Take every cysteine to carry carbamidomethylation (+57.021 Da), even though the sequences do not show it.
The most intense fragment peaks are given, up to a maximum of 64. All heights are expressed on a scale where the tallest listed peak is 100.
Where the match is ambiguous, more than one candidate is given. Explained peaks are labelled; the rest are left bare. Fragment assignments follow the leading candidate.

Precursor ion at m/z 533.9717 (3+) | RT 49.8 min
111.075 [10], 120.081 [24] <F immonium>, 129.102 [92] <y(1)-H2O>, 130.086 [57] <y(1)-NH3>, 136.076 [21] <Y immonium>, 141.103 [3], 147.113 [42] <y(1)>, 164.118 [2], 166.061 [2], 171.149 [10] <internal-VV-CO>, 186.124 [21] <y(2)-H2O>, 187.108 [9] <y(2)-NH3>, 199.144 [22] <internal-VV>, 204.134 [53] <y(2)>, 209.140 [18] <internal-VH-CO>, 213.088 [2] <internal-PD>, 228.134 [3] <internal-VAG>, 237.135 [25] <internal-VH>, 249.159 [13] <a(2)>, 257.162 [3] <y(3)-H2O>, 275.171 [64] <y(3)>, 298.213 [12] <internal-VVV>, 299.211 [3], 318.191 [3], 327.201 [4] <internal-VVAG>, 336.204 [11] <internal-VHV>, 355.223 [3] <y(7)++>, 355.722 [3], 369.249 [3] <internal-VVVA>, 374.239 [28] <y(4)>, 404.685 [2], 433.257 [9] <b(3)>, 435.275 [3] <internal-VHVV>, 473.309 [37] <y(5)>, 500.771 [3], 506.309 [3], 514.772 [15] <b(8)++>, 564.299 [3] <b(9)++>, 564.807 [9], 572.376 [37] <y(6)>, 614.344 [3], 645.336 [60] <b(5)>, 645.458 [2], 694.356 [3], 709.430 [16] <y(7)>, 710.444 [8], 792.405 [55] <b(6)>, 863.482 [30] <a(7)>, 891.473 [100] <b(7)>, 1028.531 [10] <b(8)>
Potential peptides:
1. YIRPDFVHVVVAGK (prob. 99%)
PTMs: none | Formula: C76H118N20O18 | Calculated monoisotopic mass: 1598.8933 Da | Matched intensity: 94% | Protein: Fe-S cluster assembly ATPase SufC (sufC, A0ACD4BAN6) | Protein positions: 213-226 | Measured neutral mass: 1598.893 Da | Order not shown by the fragments: Y1-R3, P4-D5

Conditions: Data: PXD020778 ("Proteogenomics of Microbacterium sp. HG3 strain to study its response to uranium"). The origin of the sample is Microbacterium sp. Experimental condition: strain: HG3. Digest: trypsin. Instrument: Q Exactive HF.